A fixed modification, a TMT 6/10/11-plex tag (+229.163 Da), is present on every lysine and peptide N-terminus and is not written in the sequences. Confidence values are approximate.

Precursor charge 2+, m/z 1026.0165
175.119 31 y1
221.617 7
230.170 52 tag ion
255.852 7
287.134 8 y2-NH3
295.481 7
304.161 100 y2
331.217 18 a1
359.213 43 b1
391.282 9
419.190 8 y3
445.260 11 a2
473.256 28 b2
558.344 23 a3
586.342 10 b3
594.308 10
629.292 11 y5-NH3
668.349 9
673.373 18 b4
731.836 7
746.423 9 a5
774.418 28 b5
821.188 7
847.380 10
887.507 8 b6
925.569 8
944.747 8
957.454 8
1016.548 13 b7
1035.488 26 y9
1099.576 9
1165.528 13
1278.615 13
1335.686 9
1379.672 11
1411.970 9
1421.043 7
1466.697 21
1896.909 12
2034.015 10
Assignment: ENLSTIEGNFANIDER
How sure: 99%
Modifications: only the fixed ones
Monoisotopic mass: 2050.0170 Da
Backbone bonds with an ion: 10 of 15
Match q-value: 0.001
Order not shown by the fragments: G8-I13

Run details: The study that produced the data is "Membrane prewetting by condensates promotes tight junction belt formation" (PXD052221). The sample was prepared from Canis lupus familiaris. Protease: trypsin. What were the spectra measured on? Orbitrap Fusion Lumos.